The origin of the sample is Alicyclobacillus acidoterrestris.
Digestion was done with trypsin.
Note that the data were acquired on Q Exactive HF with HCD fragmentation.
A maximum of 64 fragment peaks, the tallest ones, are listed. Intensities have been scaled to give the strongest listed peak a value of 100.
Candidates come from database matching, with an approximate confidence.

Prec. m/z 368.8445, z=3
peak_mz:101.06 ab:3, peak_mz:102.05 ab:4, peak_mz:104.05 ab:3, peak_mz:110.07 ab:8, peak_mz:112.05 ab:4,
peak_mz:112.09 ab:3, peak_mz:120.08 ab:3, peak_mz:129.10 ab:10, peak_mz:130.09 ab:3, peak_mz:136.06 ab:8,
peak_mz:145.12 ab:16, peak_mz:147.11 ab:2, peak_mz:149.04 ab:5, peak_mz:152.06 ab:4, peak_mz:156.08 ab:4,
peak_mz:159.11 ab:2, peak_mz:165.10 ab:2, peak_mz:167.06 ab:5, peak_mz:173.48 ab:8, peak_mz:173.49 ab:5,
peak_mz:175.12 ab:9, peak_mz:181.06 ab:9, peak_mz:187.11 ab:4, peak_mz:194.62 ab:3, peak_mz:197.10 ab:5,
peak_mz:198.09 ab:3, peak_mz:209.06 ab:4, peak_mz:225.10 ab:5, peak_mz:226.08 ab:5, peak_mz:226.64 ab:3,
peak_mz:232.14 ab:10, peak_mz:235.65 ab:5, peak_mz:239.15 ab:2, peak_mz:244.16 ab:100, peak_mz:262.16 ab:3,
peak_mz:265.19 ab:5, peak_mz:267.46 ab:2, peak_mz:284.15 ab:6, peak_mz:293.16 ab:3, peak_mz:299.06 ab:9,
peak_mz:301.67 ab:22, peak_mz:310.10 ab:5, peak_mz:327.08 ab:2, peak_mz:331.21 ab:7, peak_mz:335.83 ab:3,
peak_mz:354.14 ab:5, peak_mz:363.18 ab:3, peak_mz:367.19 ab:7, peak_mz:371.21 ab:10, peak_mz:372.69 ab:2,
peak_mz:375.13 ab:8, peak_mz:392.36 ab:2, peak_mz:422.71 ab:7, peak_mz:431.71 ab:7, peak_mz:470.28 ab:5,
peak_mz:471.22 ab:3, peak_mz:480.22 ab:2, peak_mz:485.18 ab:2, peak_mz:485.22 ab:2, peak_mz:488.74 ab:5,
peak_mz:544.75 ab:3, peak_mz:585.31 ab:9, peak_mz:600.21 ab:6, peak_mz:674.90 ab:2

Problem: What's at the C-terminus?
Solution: R (arginine).

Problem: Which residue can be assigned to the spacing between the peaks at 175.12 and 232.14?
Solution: The match is glycine (G): gap 57.02, residue mass 57.02.

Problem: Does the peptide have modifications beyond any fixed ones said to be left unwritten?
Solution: No, none.

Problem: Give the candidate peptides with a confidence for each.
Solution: QNEMDVRGR
Probability: 99%

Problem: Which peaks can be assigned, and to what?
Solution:
mz,ion
102.05,immonium E
104.05,immonium M
112.09,immonium R-NH3
175.12,y1
194.62,y3^2
225.10,b2-H2O
226.08,b2-NH3
232.14,y2
235.65,y4-NH3^2
244.16,y4^2
293.16,y5-NH3^2
301.67,y5^2
354.14,b3-H2O
367.19,y6^2
371.21,y3-NH3
375.13,NEM internal
422.71,y7-H2O^2
431.71,y7^2
470.28,y4-NH3
480.22,y8-NH3^2
485.18,b4-H2O
488.74,y8^2
585.31,y5-NH3
600.21,b5-H2O

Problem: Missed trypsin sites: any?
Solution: Count: 1. Location: after R7.

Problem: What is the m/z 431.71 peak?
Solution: At m/z 431.71 the ion is y7^2, which denotes the last 7 residues (EMDVRGR), charge 2+.